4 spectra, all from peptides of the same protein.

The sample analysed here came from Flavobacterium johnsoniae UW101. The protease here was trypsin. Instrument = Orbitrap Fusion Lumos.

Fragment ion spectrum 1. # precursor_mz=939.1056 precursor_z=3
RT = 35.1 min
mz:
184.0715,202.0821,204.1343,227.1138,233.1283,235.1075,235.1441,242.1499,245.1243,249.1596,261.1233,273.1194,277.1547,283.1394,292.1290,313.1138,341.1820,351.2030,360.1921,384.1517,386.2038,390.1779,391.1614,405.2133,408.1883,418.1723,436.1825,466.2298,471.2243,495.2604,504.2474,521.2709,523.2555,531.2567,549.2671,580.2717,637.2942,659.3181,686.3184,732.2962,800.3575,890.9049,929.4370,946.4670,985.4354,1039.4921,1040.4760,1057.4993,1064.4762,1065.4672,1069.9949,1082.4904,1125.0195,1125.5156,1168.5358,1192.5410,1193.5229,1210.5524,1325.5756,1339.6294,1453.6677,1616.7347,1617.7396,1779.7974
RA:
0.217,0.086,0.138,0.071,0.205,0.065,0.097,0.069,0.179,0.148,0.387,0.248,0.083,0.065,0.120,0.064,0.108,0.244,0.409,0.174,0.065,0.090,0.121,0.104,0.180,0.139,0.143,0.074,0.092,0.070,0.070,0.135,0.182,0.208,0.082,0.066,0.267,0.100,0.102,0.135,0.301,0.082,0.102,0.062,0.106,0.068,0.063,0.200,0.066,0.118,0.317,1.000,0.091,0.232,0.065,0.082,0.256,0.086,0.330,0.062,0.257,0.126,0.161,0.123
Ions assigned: 184.0715 = b3-18, 202.0821 = b3, 204.1343 = y2, 233.1283 = int PY-28, 235.1075 = int AY, 242.1499 = int LQ, 245.1243 = a4, 249.1596 = int YL-28, 261.1233 = int PY, 273.1194 = b4, 277.1547 = int YL, 283.1394 = int QPG, 292.1290 = int QY, 351.2030 = y3, 360.1921 = int PYV, 405.2133 = int YLQ, 408.1883 = a5, 418.1723 = b5-18, 436.1825 = b5, 466.2298 = y4, 521.2709 = a6, 523.2555 = int PYVY, 531.2567 = b6-18, 549.2671 = b6, 580.2717 = y5, 637.2942 = y6, 659.3181 = b7-18, 686.3184 = int PYVYY, 800.3575 = y7, 985.4354 = y9, 1064.4762 = y10-18, 1065.4672 = y10-17, 1069.9949 = y18(2+), 1082.4904 = y10, 1125.0195 = y19-18(2+), 1125.5156 = y19-17(2+), 1192.5410 = y11-18, 1193.5229 = y11-17, 1210.5524 = y11, 1325.5756 = y12, 1453.6677 = y13, 1616.7347 = y14, 1617.7396 = y14 13C, 1779.7974 = y15
Candidates, best first: {"GSGAYLQPYVYYKDQPGQYGNDFGK": "99%"}

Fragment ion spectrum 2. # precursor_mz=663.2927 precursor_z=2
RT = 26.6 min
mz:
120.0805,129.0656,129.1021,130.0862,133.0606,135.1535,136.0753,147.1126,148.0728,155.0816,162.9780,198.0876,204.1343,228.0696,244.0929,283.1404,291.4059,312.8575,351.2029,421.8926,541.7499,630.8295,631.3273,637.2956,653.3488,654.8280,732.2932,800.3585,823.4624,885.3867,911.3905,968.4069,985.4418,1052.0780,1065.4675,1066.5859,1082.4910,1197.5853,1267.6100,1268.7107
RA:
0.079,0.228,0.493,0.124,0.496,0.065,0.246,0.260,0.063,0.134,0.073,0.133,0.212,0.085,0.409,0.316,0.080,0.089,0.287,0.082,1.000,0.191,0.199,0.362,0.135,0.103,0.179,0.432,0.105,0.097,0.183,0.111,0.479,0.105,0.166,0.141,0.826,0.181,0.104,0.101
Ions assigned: 120.0805 = F immonium, 129.1021 = y1-18, 130.0862 = y1-17, 136.0753 = Y immonium, 147.1126 = y1, 155.0816 = int PG, 204.1343 = y2, 244.0929 = b2, 283.1404 = int QPG, 351.2029 = y3, 541.7499 = y10(2+), 637.2956 = y6, 800.3585 = y7, 911.3905 = y8-17, 968.4069 = y9-17, 985.4418 = y9, 1065.4675 = y10-17, 1082.4910 = y10
Candidates, best first: {"DQPGQYGNDFGK": "99%"}

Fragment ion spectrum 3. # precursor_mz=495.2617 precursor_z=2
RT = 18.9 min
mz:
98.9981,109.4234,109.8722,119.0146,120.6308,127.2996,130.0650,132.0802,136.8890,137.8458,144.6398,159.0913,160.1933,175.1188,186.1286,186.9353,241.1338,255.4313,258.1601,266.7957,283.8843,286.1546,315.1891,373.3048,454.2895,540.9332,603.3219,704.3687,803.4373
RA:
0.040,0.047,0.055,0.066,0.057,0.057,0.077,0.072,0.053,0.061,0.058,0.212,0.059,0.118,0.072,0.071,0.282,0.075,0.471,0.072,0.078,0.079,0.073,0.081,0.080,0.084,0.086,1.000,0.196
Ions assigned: 159.0913 = W immonium, 175.1188 = y1, 258.1601 = a2, 286.1546 = b2, 603.3219 = y5, 704.3687 = y6, 803.4373 = y7
Candidates, best first: {"WVTNDAKR": "99%"}

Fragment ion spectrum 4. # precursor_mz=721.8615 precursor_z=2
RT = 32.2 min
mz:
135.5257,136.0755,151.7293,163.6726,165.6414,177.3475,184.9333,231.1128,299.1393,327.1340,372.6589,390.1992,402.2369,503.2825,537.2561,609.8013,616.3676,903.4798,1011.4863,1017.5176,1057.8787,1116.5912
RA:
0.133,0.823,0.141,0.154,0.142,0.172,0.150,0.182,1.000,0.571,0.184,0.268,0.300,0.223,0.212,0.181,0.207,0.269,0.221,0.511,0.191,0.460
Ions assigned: 136.0755 = Y immonium, 299.1393 = a2, 327.1340 = b2, 390.1992 = y3, 503.2825 = y4, 616.3676 = y5, 903.4798 = y8, 1017.5176 = y9, 1116.5912 = y10
Candidates, best first: {"YYVNGTEILNEK": "99%"}

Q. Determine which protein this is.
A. Hypothetical lipoprotein (Fjoh_3186, A5FF13).

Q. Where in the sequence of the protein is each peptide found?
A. GSGAYLQPYVYYKDQPGQYGNDFGK (151-175), DQPGQYGNDFGK (164-175), YYVNGTEILNEK (205-216), WVTNDAKR (219-226).

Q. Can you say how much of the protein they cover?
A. 45 of 262 residues, which is 17%.